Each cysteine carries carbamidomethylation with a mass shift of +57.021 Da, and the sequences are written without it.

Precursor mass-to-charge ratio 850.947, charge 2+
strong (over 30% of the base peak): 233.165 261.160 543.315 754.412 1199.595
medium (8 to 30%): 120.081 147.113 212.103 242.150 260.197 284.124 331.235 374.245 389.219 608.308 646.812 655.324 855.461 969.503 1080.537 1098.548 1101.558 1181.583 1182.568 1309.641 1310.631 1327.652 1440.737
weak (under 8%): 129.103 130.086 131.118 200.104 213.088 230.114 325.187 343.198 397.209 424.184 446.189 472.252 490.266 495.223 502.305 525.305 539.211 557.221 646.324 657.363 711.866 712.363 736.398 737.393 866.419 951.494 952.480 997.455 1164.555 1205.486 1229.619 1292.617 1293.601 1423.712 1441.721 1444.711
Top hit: IFIQTENTPNPDALK (99%)
Formula: C76H121N19O25 | Monoisotopic mass: 1699.8781 Da | Explained intensity: 88% | Cleavages seen: 12 of 14 | Source protein: Scaffold protein Nfu/NifU N-terminal domain-containing protein (FUG_LOCUS541973, A0A2H3HBT9) | Residues: 74-88 | Cleavage: one end was not made by the enzyme | Order not fixed by the main ion series: I1-F2, P11-D12
Peak annotations: y1 +K = 147.113, y2 +L = 260.197, y3 +A = 331.235, y5 +PD = 543.315, y6 +N = 657.363, y7 +P = 754.412, y8 +T = 855.461, y9 +N = 969.503, y10 +E = 1098.548, y11 +T = 1199.595, y12 +Q = 1327.652, y13 +I = 1440.737, b2 +IF = 261.160, b3 +I = 374.245, b4 +Q = 502.305, y1-18 = 129.103, y1-17 = 130.086, y5-18 = 525.305, y7-18 = 736.398, y9-18 = 951.494, y9-17 = 952.480, y10-18 = 1080.537, y11-18 = 1181.583, y11-17 = 1182.568, y12-18 = 1309.641, y12-17 = 1310.631, y12-18^2+ = 655.324, y13-18^2+ = 711.866, y13-17^2+ = 712.363, a2 = 233.165, internal PN = 212.103, internal PD = 213.088, internal QT = 230.114, internal IQ = 242.150, internal PDA = 284.124, internal IQT-18 = 325.187, internal IQT = 343.198, internal FIQ = 389.219, internal PDAL = 397.209, internal PNPD = 424.184, internal TENT = 446.189, internal FIQT = 490.266, internal PNPDA = 495.223, internal PNPDAL = 608.308, imm F = 120.081

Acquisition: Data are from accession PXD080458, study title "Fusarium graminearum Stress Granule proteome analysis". Source organism: Fusarium graminearum. Conditions of this sample: extract: stress granule-enriched fraction. Cleavage enzyme: trypsin. Instrument: Q Exactive.